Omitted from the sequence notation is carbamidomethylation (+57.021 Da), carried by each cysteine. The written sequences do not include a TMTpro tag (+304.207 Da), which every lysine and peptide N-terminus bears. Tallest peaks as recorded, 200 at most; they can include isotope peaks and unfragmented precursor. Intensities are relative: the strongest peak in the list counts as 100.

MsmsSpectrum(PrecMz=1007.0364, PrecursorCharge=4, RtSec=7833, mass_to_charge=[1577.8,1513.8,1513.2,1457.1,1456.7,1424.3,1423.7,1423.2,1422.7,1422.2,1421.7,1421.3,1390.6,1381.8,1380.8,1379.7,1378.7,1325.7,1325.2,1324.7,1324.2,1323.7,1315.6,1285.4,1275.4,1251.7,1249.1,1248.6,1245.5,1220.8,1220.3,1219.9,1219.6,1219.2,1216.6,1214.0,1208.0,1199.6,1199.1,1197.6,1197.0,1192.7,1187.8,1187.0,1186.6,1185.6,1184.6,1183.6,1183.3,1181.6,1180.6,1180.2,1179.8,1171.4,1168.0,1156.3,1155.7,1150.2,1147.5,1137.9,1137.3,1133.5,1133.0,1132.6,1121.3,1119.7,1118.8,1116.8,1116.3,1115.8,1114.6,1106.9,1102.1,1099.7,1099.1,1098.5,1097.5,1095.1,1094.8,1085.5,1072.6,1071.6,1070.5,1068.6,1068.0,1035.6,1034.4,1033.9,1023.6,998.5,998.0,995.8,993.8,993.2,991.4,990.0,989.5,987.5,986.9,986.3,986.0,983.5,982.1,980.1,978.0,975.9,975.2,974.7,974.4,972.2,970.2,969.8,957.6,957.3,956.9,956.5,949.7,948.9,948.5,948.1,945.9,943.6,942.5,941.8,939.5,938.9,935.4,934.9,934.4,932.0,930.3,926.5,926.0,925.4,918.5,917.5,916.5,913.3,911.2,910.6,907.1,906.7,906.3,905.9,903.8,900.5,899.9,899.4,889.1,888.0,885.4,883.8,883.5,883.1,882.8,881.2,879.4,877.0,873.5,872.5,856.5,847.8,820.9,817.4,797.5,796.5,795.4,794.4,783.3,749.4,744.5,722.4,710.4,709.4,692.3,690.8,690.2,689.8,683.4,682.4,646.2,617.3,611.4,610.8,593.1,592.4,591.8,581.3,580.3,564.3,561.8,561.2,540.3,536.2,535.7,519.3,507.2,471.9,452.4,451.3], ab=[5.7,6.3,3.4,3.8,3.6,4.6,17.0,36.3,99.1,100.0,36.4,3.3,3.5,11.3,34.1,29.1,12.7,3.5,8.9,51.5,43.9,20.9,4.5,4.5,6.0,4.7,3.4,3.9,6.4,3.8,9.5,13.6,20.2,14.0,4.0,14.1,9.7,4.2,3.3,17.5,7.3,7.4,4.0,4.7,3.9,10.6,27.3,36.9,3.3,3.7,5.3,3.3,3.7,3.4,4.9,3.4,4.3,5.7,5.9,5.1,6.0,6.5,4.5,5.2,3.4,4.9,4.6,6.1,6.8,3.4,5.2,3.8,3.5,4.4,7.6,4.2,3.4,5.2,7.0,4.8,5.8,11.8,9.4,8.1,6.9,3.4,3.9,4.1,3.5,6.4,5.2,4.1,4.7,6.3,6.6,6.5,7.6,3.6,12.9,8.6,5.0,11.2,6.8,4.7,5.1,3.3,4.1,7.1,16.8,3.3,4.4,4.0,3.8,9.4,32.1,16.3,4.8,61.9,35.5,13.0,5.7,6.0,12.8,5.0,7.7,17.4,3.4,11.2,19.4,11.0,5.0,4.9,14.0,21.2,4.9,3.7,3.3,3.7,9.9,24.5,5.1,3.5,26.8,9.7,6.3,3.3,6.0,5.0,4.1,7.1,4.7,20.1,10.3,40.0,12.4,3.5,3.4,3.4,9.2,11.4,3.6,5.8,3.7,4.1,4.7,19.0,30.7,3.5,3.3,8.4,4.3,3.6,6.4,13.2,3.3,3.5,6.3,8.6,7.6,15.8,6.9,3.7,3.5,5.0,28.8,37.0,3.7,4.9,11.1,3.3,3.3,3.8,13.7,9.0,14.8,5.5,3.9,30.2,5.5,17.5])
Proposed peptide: VDYIM[+15.9949]QLPVPM[+15.9949]DAALNKEELLEYEEK (prob. 0.90)
Formula: C162[13C]21H293N33[15N]6O56S2; Calculated mass: 4024.1246 Da; Error: -2.0 ppm; Share of listed intensity explained: 29%; Bond coverage: 13 of 25; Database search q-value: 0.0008; Source protein: Ubiquitin carboxyl-terminal hydrolase 5 (USP5, P45974); Residues: 483-508; Observed mass: 4024.116 Da
Labelled peaks:
* 451.3 = y1
* 580.3 = y2
* 709.4 = y3
* 872.5 = y4
* 1114.6 = y6
* 1324.2 = y17 2+
* 883.1 = y17 3+
* 1422.2 = y19 2+
* 948.5 = y19 3+
* 519.3 = b2
* 682.4 = b3
* 795.4 = b4
* 942.5 = b5
* 471.9 = b5 2+
* 1070.5 = b6
* 1183.6 = b7
* 592.4 = b7 2+
* 1379.7 = b9
* 905.9 = b13 2+
* 983.5 = y5-H2O
* 932.0 = b14-H2O 2+
* 452.4 = y1 M+1
* 581.3 = y2 M+1
* 683.4 = b3 M+1
* 710.4 = y3 M+1
* 796.5 = b4 M+1
* 943.6 = b5 M+1
* 1115.8 = y6 M+1
* 1184.6 = b7 M+1

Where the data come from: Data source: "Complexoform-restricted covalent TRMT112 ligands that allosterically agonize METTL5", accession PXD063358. Sample origin: Homo sapiens. Sample conditions: strain: Ramos; material: cells; extract: streptavidin enrichment of probe-labelled proteins (protein-directed ABPP); method: TMT multiplex, MS3, Orbitrap; multiplexed conditions: DMSO or competitors FWG-1A, FWG-1B, FWG-2A, FWG-2B (50 µM, 3 h) followed by alkyne probes FWG-3A, FWG-3B, FWG-4A, FWG-4B (10 µM, 1 h); fraction: 07. The sample was digested using trypsin. Fragmentation method: CID. Fragment m/z values are accurate only to about 0.5.